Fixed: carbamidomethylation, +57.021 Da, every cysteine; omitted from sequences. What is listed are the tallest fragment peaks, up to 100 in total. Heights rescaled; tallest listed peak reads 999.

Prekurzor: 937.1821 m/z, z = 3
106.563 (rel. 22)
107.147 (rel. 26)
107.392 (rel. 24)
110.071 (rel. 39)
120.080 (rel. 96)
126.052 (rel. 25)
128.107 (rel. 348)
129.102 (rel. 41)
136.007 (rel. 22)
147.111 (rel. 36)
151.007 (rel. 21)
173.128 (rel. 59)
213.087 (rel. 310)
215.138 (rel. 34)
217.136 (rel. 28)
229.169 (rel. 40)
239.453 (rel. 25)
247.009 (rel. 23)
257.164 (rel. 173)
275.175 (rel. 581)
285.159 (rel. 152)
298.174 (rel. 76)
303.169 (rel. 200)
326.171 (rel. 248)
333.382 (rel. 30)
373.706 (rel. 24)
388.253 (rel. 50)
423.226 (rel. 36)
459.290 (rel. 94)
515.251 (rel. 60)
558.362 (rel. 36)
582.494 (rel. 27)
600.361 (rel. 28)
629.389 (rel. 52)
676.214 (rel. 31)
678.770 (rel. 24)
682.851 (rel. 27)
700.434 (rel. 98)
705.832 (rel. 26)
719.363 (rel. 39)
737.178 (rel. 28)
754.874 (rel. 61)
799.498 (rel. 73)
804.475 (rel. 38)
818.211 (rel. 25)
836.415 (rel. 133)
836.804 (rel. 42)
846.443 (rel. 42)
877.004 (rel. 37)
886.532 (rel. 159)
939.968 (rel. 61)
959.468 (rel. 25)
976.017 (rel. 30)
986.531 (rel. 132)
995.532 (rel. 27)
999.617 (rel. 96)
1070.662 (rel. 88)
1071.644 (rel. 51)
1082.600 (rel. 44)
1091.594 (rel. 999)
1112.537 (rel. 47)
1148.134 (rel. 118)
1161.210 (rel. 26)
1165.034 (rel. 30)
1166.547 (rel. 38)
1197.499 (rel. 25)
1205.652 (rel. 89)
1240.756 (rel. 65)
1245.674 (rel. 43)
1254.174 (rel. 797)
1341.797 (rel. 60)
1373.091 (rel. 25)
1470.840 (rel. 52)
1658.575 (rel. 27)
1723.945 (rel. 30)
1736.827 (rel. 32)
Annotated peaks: 147.111 y1 +K, 275.175 y3 +GA, 388.253 y4 +L, 459.290 y5 +A, 558.362 y6 +V, 629.389 y7 +A, 700.434 y8 +A, 799.498 y9 +V, 886.532 y10 +S, 999.617 y11 +I, 1070.662 y12 +A, 1240.756 y14 +GI, 1341.797 y15 +T, 1470.840 y16 +E, 986.531 y21++, 1091.594 y23++ +PI, 1148.134 y24++ +I, 1205.652 y25++ +D, 1254.174 y26++ +P, 303.169 b2 +[Acetyl]-LF, 515.251 b4 +PD, 129.102 y1-H2O, 1082.600 y23-H2O++, 1245.674 y26-NH3++, 285.159 b2-H2O, 128.107 a1, 213.087 internal PD, 326.171 internal PDI, 110.071 immonium H, 120.080 immonium F
Best hit: [Acetyl]-LFPDIPIGYSGHETGIAISVAAVALGAK - 99%
Mods: acetylation on the N-terminus; Molecular formula: C130H205N31O38; Calculated monoisotopic mass: 2808.5062 Da; Error: +6.5 ppm; Explained intensity: 75%; Neutral mass: 2808.524 Da; Order not shown by the fragments: L1-F2, P6-I7, G8-H12, G15-I16, G26-A27

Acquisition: The sample is from Homo sapiens. Protease for the digest: trypsin. Dissociation method: HCD.